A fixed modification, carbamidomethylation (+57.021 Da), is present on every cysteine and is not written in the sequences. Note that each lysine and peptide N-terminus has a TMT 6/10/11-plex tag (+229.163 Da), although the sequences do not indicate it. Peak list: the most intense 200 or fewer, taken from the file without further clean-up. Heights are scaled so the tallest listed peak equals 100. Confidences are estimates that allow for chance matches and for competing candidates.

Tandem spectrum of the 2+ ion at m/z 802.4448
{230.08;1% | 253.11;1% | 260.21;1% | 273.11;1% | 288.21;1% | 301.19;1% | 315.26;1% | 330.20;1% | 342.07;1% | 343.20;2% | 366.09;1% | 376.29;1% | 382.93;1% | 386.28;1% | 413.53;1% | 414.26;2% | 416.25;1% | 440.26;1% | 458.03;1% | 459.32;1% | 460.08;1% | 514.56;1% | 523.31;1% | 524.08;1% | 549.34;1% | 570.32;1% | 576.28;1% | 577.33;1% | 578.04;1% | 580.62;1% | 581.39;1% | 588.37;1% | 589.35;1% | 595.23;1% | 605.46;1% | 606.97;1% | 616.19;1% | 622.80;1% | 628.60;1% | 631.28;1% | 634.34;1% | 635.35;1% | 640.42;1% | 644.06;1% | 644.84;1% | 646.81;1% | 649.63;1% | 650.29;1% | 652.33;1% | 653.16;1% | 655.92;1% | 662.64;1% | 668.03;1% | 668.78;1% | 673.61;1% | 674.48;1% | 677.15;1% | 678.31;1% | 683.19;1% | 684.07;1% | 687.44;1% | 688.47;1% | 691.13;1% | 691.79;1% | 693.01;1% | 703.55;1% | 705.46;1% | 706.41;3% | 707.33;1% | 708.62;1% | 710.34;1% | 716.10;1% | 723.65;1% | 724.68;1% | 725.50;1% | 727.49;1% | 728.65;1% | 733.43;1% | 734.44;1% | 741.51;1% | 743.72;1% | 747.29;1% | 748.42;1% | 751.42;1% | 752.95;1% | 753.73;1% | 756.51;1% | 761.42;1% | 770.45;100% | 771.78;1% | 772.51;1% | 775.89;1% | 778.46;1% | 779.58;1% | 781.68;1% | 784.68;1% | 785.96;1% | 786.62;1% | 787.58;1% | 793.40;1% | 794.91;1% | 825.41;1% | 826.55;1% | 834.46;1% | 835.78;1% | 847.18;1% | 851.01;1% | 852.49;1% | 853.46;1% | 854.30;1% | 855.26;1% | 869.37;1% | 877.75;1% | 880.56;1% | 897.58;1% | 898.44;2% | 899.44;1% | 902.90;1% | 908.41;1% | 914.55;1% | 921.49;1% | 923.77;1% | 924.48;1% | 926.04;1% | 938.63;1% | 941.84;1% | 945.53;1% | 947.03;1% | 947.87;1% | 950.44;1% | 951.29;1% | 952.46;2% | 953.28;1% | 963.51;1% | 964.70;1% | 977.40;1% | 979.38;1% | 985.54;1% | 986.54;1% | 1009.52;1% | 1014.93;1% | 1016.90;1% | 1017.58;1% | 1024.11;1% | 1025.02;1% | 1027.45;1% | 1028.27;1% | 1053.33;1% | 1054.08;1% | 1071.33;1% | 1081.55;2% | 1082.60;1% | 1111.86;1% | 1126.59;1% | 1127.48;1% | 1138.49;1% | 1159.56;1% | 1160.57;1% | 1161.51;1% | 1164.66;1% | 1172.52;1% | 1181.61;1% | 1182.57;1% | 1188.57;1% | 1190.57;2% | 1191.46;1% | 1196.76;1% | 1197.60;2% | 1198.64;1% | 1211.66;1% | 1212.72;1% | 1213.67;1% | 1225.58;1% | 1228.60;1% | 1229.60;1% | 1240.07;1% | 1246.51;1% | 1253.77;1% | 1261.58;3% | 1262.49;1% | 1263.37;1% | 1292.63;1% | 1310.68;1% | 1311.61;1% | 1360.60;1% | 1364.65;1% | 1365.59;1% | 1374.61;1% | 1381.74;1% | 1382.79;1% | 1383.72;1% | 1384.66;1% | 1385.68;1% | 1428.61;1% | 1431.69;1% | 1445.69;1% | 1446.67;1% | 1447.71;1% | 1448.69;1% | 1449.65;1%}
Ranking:
1) IAYEFVEM(ox)K: 90%
Calculated mass: 1602.8733 Da
Precursor error: +1.1 ppm
Share of listed intensity explained: 6%
Cleavages seen: 4 of 8
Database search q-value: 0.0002
Protein match: Adenosine deaminase (ADA, P00813)
Location: 82-90
Taxon: Homo sapiens
Observed mass: 1602.875 Da
Residues whose order the peaks leave open: A2-E4, F5-V6, M8-K9
Fragment matches:
- 706.41: b4
- 707.33: b4 M+1
- 952.46: b6
- 953.28: b6 M+1
- 1081.55: b7
- 1082.60: b7 M+1
- 1261.58: y8
- 1262.49: y8 M+1

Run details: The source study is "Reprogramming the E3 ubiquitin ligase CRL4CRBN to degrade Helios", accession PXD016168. Source species: Homo sapiens. Experimental condition: run type: fraction series; strain: Jurkat; material: cells; health: T-cell acute lymphoblastic leukemia cell line; time: 4 hours; tmt channels: vehicle (DMSO) x3, ALV1 1 µM, ALV2 1 µM; fraction: 5. Digestion protease: trypsin. The instrument was Orbitrap Fusion Lumos, and the fragmentation method was CID. Fragment tolerance: 0.5 m/z.